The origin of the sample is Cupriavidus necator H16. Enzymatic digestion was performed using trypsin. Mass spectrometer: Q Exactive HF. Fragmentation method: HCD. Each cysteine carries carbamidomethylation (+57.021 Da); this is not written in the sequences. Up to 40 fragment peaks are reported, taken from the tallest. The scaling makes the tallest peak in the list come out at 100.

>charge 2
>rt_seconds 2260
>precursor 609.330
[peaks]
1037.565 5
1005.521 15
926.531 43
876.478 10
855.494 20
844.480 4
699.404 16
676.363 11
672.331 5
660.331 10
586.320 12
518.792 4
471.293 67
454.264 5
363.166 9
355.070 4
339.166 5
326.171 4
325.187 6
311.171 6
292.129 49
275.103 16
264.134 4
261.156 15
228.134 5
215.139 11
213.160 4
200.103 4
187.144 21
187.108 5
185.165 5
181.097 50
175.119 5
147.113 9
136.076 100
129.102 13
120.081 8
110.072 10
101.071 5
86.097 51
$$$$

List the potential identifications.
* YQAGVIDPLNK (99%)

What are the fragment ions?
m/z 86.097: L/I immonium
m/z 101.071: Q immonium
m/z 129.102: y1-H2O
m/z 136.076: Y immonium
m/z 147.113: y1
m/z 185.165: int. VI-CO
m/z 200.103: int. QA
m/z 213.160: int. VI
m/z 228.134: int. LN
m/z 261.156: y2
m/z 264.134: a2
m/z 275.103: b2-NH3
m/z 292.129: b2
m/z 325.187: int. PLN
m/z 326.171: int. IDP
m/z 363.166: b3
m/z 454.264: y4-NH3
m/z 471.293: y4
m/z 518.792: y10-H2O^2
m/z 586.320: y5
m/z 699.404: y6
m/z 855.494: y8
m/z 926.531: y9
m/z 1037.565: y10-NH3

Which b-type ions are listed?
b2 and b3.

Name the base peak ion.
What appears at m/z 136.076 is Y immonium, namely the immonium ion of tyrosine.